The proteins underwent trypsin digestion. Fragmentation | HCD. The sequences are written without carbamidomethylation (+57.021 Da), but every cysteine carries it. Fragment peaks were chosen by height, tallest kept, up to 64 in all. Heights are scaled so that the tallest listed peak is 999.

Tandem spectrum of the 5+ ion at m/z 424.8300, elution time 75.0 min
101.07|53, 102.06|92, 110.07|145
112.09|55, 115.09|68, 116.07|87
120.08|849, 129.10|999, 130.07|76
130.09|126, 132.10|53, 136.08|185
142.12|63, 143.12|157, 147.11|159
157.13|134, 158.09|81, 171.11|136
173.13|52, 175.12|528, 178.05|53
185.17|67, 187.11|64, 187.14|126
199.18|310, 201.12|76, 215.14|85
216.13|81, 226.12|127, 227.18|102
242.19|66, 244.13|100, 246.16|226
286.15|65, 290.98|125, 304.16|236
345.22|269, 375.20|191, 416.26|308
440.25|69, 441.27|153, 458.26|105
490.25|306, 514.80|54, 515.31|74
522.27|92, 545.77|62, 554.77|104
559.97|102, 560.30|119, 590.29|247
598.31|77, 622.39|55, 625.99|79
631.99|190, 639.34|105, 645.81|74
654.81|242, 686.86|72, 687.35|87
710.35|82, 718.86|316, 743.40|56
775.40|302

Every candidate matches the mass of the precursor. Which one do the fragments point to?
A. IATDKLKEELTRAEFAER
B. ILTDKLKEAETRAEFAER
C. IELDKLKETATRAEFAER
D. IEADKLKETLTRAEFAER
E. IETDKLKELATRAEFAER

Option B: ILTDKLKEAETRAEFAER.

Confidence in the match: high, 90%
Fragment assignments: 120.08: immonium F, 175.12: y1, 718.86: y12++, 199.18: a2, 490.25: y8++, 775.40: y13++, 590.29: y10++, 654.81: y11++, 304.16: y2, 375.20: y3, 631.99: y16+++, 187.14: int LT-CO, 560.30: y14+++ isotope, 458.26: int LTDK, 554.77: y9++, 227.18: b2, 559.97: y14+++, 244.13: int DK, 102.06: immonium E, 522.27: y4, 215.14: int LT, 710.35: y12-NH3++, 158.09: y1-NH3, 216.13: int DK-CO, 598.31: y15+++, 645.81: y11-H2O++, 242.19: int KL, 286.15: y2-H2O, 545.77: y9-H2O++, 112.09: immonium R-NH3